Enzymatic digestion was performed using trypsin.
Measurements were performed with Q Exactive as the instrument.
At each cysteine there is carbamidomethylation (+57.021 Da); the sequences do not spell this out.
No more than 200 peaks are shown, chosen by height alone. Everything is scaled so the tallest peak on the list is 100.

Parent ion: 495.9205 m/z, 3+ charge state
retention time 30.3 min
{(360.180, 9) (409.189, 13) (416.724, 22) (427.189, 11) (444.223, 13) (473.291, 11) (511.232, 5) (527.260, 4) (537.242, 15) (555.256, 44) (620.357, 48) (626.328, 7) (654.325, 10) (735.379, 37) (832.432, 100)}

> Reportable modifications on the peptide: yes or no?
No modifications to list.

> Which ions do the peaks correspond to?
473.291: y4; 620.357: y5; 735.379: y6; 832.432: y7; 416.724: y7²⁺; 427.189: b4; 555.256: b5; 654.325: b6; 409.189: b4-H2O; 537.242: b5-H2O; 527.260: a5; 626.328: a6

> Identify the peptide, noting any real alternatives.
1. HSTTQVPDFLNAR - 99%

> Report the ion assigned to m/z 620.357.
m/z 620.357: y5, the last 5 residues (FLNAR), charge 1+.

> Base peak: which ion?
Peak at m/z 832.432, assigned y7: the last 7 residues (PDFLNAR), charge 1+.

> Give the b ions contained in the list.
b4, b5 and b6.